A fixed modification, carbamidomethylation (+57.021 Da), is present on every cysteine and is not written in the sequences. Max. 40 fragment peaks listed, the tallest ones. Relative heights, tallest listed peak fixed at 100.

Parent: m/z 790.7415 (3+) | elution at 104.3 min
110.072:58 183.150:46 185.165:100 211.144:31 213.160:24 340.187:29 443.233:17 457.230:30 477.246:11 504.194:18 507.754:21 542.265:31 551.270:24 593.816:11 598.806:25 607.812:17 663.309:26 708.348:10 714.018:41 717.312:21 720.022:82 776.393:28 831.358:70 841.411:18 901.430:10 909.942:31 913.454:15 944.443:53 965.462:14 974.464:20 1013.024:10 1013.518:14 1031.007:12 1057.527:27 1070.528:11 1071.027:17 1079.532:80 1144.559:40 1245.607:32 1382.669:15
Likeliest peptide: LVPLEHGEIHTSLINGRPSADD
Match confidence: very high, 99%
Monoisotopic mass: 2369.1975 Da
Intensity explained: 75%
Bond coverage: 13 of 21
Precursor neutral mass: 2369.203 Da
Fragment ions:
110.072 58 imm H
183.150 46 int. PL-28
185.165 100 a2
211.144 31 int. PL
213.160 24 b2
340.187 29 int. PLE
443.233 17 ?
457.230 30 ?
477.246 11 int. PLEH
504.194 18 y5
507.754 21 ?
542.265 31 ?
551.270 24 ?
593.816 11 ?
598.806 25 ?
607.812 17 ?
663.309 26 int. PLEHGE
708.348 10 ?
714.018 41 ?
717.312 21 y7
720.022 82 y20^3+
776.393 28 ?
831.358 70 y8
841.411 18 y16^2+
901.430 10 y17-17^2+
909.942 31 y17^2+
913.454 15 ?
944.443 53 y9
965.462 14 y18-18^2+
974.464 20 y18^2+
1013.024 10 ?
1013.518 14 ?
1031.007 12 y19^2+
1057.527 27 y10
1070.528 11 y20-18^2+
1071.027 17 y20-17^2+
1079.532 80 y20^2+
1144.559 40 y11
1245.607 32 y12
1382.669 15 y13

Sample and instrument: Species: Homo sapiens. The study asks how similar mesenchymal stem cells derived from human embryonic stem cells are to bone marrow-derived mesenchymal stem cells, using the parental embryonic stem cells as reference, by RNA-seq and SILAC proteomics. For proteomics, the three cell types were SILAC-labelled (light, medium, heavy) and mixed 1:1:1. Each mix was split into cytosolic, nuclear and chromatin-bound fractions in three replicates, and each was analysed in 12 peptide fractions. Recorded for this sample: material: cultured cells; method: SILAC triplex (light, medium, heavy), Q Exactive HCD DDA; mixed cell types: embryonic stem cells, embryonic stem cell-derived MSC, bone marrow-derived MSC; extract: chromatin-bound protein fraction; fraction: 3. The data were collected using HCD fragmentation.